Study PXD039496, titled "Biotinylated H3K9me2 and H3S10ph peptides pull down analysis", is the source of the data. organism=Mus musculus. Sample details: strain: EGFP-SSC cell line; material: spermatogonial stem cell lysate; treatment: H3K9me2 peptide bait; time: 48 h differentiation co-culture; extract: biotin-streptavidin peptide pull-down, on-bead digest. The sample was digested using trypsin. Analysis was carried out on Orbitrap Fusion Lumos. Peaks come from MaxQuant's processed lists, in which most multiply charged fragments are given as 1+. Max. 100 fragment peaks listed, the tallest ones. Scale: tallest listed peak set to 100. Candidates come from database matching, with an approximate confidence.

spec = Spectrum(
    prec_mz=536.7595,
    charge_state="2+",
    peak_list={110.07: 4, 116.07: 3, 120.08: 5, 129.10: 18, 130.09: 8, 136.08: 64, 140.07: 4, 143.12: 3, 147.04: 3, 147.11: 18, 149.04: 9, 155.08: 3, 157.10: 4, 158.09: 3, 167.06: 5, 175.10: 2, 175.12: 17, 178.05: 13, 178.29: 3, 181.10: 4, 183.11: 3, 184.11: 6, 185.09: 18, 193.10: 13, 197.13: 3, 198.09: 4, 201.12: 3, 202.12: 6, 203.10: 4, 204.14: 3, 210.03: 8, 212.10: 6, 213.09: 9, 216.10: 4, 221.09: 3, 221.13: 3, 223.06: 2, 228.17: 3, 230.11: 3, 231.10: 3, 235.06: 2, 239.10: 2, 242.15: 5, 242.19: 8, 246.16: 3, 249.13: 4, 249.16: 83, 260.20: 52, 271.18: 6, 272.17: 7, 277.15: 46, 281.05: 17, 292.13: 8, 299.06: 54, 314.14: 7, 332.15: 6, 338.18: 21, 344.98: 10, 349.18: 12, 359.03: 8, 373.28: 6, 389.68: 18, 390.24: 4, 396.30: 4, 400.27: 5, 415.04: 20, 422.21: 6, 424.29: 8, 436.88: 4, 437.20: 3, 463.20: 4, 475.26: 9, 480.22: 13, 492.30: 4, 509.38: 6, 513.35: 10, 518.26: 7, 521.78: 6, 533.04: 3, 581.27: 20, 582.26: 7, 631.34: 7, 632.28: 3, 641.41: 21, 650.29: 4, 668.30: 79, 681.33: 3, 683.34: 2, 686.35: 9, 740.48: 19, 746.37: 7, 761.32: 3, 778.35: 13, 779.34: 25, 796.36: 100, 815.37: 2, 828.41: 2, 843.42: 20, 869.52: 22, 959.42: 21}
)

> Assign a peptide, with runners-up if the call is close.
LYQSTMSSR
Confidence in the match: very high

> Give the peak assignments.
imm(Y) at 136.08 | y(1)-17 at 158.09 | y(1) at 175.12 | int QS-18 at 198.09 | int QS at 216.10 | a(2) at 249.16 | b(2) at 277.15 | int YQ at 292.13 | y(3) at 349.18 | y(7)-18^2+ at 389.68 | y(4)-17 at 463.20 | y(4) at 480.22 | y(5) at 581.27 | y(6)-18 at 650.29 | y(6) at 668.30 | y(7)-18 at 778.35 | y(7)-17 at 779.34 | y(7) at 796.36 | y(8) at 959.42

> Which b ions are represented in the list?
b2.